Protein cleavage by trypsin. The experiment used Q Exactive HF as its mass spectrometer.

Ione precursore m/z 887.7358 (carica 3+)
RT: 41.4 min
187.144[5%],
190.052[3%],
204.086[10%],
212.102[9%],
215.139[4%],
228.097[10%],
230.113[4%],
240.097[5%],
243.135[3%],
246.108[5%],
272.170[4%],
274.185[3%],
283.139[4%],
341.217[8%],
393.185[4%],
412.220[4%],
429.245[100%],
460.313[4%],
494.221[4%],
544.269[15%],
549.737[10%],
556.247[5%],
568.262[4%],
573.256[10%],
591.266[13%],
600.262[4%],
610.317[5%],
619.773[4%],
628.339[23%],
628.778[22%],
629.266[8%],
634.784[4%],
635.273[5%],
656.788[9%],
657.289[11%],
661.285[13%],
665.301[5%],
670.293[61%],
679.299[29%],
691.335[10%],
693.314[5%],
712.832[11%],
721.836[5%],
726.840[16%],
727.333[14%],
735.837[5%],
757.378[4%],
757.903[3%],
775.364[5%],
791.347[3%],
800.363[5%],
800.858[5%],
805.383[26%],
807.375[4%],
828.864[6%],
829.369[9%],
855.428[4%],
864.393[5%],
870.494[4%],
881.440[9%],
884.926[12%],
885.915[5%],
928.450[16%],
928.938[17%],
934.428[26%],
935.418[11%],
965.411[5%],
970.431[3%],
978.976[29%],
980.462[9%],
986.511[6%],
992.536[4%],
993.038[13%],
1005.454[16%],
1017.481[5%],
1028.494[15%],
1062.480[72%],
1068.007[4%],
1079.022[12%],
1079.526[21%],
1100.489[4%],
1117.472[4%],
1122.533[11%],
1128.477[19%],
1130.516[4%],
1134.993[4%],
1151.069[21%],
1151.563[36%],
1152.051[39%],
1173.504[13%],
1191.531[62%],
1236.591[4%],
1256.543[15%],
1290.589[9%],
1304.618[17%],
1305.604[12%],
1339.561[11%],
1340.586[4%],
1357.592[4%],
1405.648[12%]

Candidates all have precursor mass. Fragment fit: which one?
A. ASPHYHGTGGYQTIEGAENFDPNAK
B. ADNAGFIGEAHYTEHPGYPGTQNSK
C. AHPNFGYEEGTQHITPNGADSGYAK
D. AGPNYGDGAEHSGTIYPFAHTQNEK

Option A.

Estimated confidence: 0.99
What each peak is: y4+ (429.245), y10+ (1062.480), y11+ (1191.531), b13-H2O++ (670.293), b13++ (679.299), y7+ (805.383), y8+ (934.428), b12++ (628.778), b11+ (1128.477), y12+ (1304.618), y9+ (1005.454), b14-H2O++ (726.840), b12+ (1256.543), y5+ (544.269), b14-NH3++ (727.333), y11-H2O+ (1173.504), y13+ (1405.648), b13-H2O+ (1339.561), y6+ (691.335), internal-PN (212.102), b16++ isotope (829.369), b16++ (828.864), b6+ (693.314), b17++ (864.393), b5+ (556.247), internal-TI-CO (187.144), b10+ (965.411), b15++ isotope (800.858), b15++ (800.363), b14++ (735.837), a11+ (1100.489), b13+ (1357.592), b4+ (393.185), internal-QT (230.113), b12-H2O++ (619.773), internal-PNA (283.139), internal-TI (215.139), y9-H2O++ (494.221), y4-NH3+ (412.220), b13-NH3+ (1340.586), y21++ (1134.993), internal-IE (243.135), b15-H2O++ (791.347)